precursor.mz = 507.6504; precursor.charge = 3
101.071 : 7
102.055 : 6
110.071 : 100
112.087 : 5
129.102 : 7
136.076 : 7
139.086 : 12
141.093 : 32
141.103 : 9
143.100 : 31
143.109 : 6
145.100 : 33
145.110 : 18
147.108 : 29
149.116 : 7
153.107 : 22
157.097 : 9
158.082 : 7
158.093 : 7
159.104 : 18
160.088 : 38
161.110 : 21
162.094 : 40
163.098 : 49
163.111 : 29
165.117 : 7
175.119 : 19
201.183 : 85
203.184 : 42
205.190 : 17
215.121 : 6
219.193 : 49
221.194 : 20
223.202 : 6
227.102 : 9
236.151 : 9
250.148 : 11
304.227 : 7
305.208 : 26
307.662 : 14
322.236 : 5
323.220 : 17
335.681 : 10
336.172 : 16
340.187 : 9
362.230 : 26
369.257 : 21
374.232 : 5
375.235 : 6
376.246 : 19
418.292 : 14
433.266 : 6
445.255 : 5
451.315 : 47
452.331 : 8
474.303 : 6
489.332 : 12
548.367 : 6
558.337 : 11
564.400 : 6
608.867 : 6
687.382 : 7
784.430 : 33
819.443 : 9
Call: [iTRAQ8plex]-K[iTRAQ8plex]PELVNGR
ID confidence: probable
Alternative assignments: none close
Mods: an iTRAQ 8-plex tag on the N-terminus and an iTRAQ 8-plex tag on K1
Formula: C53[13C]14H117N19[15N]2O18
Monoisotopic mass: 1519.9296 Da
Ion assignments:
- imm E, 102.055
- imm R-NH3, 112.087
- y1-NH3, 158.093
- y1, 175.119
- y6-NH3(2+), 335.681
- b1(2+), 369.257
- y4, 445.255
- y5, 558.337
- y6, 687.382
- y7, 784.430

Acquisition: Organism(s): Homo sapiens. Sample conditions: material: uterosacral ligament connective tissue. For digestion, trypsin was used. The mass spectrometer was Q Exactive.